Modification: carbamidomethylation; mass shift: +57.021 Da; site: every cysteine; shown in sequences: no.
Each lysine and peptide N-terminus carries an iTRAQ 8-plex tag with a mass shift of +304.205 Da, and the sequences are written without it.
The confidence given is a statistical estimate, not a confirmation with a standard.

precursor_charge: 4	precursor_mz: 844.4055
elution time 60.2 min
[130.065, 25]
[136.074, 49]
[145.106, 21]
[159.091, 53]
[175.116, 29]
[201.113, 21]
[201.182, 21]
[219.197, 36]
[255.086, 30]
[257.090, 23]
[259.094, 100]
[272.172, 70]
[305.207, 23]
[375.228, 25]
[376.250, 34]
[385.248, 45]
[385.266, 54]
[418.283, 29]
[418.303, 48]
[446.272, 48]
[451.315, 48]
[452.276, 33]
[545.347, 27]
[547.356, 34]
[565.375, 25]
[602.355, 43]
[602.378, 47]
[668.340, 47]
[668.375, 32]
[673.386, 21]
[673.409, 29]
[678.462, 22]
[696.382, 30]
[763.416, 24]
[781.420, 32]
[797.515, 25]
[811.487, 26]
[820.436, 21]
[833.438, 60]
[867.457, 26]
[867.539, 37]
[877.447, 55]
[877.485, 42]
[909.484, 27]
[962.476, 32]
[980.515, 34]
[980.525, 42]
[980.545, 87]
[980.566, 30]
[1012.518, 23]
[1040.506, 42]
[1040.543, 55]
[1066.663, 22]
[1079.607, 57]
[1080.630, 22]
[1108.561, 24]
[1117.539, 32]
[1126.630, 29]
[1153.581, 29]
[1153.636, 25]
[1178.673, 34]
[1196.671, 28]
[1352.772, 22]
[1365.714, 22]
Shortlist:
1. IESEGGYIETWNPNNQEFECAGVALSR | low, 50%
2. LESEGGYIETWNPNNQEFECAGVALSR | low, 45%
The sequence fits with Ile and with Leu.
Assigned peaks for the leading candidate: 136.074 -> Y immonium, 159.091 -> W immonium, 175.116 -> y1, 375.228 -> y3, 418.303 -> b1, 446.272 -> y4, 545.347 -> y5, 602.355 -> y6, 673.409 -> y7, 763.416 -> b4, 820.436 -> b5, 833.438 -> y8, 877.447 -> b6, 962.476 -> y9, 1040.506 -> b7

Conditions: The sample material stems from Arachis hypogaea. The proteins were cleaved with trypsin. Instrument of acquisition: TripleTOF 5600.